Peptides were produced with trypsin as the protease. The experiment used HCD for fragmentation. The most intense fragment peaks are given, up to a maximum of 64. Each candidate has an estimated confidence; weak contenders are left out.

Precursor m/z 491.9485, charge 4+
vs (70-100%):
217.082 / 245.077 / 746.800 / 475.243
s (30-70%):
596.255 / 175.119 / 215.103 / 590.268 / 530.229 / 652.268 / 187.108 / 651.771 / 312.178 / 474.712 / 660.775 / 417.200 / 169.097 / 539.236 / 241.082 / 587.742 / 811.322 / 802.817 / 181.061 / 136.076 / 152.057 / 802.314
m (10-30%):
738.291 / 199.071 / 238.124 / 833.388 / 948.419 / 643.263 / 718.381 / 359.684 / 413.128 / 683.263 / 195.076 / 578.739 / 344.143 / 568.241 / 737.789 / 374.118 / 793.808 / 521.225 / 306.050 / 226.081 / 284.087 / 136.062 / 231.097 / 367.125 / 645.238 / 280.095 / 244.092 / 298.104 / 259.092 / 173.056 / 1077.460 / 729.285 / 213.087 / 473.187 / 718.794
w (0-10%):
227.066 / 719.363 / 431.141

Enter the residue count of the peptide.
It has 16 residues.

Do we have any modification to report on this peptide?
None.

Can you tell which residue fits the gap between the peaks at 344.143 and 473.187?
They sit 129.044 apart, and that matches glutamate (E) (residue mass 129.043).

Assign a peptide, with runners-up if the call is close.
VDEEGDENEDDKDYHR (very high)

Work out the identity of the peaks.
imm Y 136.076, int. GD 173.056, y1 175.119, a2 187.108, b2 215.103, int. DE-CO 217.082, int. EN-H2O 226.081, int. DE-H2O 227.066, int. EE-CO 231.097, y3++ 238.124, int. EE-H2O 241.082, int. EN 244.092, int. DE 245.077, int. EE 259.092, y2 312.178, b3 344.143, y5++ 359.684, int. DEE 374.118, y6++ 417.200, int. DEEG 431.141, b4 473.187, y7++ 474.712, y3 475.243, y8-H2O++ 530.229, y8++ 539.236, y9-NH3++ 587.742, y4 590.268, y9++ 596.255, b6 645.238, y10-H2O++ 651.771, y10-NH3++ 652.268, y10++ 660.775, y12-H2O++ 737.789, y12-NH3++ 738.291, y12++ 746.800, y13-H2O++ 802.314, y13-H2O++ iso1 802.817, y13++ 811.322, y6 833.388, y7 948.419, y8 1077.460

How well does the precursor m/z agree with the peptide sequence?
Expected m/z 491.9490; deviation -1.0 ppm.

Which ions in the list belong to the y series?
y1, y2, y3, y4, y5, y6, y7, y8, y9, y10, y12 and y13.